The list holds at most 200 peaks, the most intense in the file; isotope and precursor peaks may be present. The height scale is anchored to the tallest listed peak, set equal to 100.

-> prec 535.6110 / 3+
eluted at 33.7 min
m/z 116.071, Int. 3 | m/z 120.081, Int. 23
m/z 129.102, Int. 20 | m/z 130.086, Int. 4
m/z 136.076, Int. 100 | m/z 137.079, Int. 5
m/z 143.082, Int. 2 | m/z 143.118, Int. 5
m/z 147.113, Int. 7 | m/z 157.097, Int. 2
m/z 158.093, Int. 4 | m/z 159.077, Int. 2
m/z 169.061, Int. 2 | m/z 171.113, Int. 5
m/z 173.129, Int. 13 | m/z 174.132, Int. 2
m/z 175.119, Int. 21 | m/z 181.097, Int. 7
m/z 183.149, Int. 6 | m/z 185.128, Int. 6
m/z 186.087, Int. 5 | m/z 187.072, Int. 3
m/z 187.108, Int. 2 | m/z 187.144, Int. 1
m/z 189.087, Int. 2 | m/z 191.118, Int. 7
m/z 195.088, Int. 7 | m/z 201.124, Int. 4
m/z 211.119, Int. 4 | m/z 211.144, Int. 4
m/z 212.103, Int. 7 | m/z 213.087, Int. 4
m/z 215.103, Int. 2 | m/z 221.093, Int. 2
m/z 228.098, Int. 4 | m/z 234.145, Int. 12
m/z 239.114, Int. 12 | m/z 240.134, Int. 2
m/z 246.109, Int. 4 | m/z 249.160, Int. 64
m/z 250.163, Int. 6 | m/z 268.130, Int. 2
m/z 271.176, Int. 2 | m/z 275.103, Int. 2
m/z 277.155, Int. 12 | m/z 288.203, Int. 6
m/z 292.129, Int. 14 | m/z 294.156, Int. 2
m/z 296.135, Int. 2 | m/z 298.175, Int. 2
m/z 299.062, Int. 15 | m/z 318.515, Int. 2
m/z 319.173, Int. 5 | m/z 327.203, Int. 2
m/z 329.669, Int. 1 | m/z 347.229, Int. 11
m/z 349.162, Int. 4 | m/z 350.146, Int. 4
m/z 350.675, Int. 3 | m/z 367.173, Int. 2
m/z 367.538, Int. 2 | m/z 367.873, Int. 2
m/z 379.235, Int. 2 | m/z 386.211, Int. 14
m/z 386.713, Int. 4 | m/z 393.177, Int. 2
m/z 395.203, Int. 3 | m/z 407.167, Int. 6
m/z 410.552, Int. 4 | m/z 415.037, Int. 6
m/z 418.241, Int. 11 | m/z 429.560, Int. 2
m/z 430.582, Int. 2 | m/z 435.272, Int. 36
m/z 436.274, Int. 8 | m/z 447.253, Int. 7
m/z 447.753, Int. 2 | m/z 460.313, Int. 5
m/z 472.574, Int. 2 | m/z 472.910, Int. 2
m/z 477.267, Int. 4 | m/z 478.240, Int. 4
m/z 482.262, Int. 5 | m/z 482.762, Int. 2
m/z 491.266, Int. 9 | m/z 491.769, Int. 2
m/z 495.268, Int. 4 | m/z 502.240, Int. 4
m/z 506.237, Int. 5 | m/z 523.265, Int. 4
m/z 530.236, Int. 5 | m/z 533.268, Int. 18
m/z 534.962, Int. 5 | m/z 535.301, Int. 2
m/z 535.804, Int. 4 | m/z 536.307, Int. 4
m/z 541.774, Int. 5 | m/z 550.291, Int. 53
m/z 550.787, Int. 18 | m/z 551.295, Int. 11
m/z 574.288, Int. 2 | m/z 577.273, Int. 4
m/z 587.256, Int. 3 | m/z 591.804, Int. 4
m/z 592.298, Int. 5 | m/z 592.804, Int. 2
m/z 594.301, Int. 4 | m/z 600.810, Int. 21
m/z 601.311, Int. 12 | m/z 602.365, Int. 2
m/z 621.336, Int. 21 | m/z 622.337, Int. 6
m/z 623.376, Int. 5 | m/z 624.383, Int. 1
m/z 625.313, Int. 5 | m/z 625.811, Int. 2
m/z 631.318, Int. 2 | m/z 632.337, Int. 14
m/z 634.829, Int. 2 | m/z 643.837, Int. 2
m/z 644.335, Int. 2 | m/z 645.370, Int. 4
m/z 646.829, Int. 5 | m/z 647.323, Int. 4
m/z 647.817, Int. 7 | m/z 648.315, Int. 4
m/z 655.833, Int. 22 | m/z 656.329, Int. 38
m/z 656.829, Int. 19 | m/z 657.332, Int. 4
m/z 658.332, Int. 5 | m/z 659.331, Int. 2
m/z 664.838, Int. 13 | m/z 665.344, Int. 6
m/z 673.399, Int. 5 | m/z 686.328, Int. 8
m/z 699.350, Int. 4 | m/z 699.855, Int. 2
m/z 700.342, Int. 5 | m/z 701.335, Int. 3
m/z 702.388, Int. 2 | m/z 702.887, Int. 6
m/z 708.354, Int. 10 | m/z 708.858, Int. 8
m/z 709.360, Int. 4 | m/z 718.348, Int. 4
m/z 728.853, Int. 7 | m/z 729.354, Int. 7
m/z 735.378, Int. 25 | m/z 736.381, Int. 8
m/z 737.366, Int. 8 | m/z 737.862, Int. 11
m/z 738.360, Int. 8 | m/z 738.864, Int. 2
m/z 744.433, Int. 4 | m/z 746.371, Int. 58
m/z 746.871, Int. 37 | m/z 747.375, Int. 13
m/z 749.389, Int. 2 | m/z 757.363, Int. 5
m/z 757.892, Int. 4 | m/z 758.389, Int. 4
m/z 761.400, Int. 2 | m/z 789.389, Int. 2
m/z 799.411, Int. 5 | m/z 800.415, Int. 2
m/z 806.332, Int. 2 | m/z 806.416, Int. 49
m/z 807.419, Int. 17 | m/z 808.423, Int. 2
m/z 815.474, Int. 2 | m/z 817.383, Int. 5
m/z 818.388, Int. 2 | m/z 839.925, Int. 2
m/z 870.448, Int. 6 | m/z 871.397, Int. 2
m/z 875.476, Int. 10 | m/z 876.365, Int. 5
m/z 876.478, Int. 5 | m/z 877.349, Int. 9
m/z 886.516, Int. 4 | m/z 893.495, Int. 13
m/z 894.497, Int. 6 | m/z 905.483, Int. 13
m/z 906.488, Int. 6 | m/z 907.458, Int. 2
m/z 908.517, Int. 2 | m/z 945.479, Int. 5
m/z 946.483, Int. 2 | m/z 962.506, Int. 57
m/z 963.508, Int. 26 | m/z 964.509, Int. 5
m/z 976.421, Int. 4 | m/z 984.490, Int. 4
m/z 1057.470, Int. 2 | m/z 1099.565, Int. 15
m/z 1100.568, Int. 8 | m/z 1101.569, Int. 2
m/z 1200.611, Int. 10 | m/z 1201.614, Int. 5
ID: IYQTHGVANADFLR
ID confidence: 50%
Could also be: LYQTHGVANADFLR, probability 50%
Leucine and isoleucine cannot be told apart here.
Precursor neutral mass: 1603.811 Da
Matched peaks (first sequence): 136.076 imm Y, 249.160 a2, 746.371 y13++, 962.506 y9, 806.416 y7, 656.329 y12-NH3++, 746.871 y13++ M+1, 435.272 y3, 963.508 y9 M+1, 735.378 y6, 120.081 imm F, 655.833 y12-H2O++, 621.336 y5, 175.119 y1, 600.810 y11++, 129.102 internal GV-CO, 656.829 y12-NH3++ M+1, 533.268 y4-NH3, 807.419 y7 M+1, 1099.565 y10, 292.129 internal YQ, 747.375 y13++ M+2, 905.483 y8, 664.838 y12++, 277.155 b2, 239.114 internal TH, 601.311 y11++ M+1, 418.241 y3-NH3, 737.862 y13-NH3++, 1200.611 y11, 436.274 y3 M+1, 1100.568 y10 M+1, 737.366 y13-H2O++, 738.360 y13-NH3++ M+1, 736.381 y6 M+1, 195.088 internal HG, 870.448 b8, 250.163 a2 M+1, 665.344 y12++ M+1, 288.203 y2, 906.488 y8 M+1, 622.337 y5 M+1, 1201.614 y11 M+1, 945.479 y9-NH3, 700.342 b6, 530.236 internal YQTH, 186.087 internal AN, 137.079 imm Y M+1, 799.411 b7, 171.113 internal VA, 592.298 y11-NH3++, 625.313 b5-H2O, 541.774 y10-NH3++, 964.509 y9 M+2, 143.118 internal VA-CO, 984.490 b9, 158.093 y1-NH3, 657.332 y12-NH3++ M+2, 591.804 y11-H2O++, 577.273 b11-NH3++, 211.119 internal TH-CO, 718.348 y6-NH3, 349.162 internal QTH-H2O, 395.203 internal THGV, 187.072 internal AD, 350.675 b6++, 808.423 y7 M+2, 789.389 y7-NH3, 800.415 b7 M+1, 294.156 internal HGV, 738.864 y13-NH3++ M+2, 946.483 y9-NH3 M+1, 592.804 y11-NH3++ M+1, 159.077 internal AD-CO, 393.177 internal YQT, 367.173 internal QTH, 296.135 internal THG, 271.176 y2-NH3, 1101.569 y10 M+2, 157.097 internal GV

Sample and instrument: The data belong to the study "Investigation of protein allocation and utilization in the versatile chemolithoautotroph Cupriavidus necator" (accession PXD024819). Sample source (organism): Cupriavidus necator H16. Bead-beating lysis in urea/TEAB, DTT reduction, chloroacetamide alkylation, Lys-C and trypsin digestion, SPE cleanup; nanoLC C18 (50 cm) 90 min gradient on Q Exactive HF, data-dependent top-8 acquisition, label-free. Conditions of this sample: strain: H16 (DSM 428); genome: GCA_000009285.2; material: whole cells; setting: chemostat steady state; medium: minimal medium, ammonium limitation (fructose carbon source); dilution rate: 0.20 per hour. The protease used was trypsin. MS/MS on Q Exactive HF, fragmentation by HCD.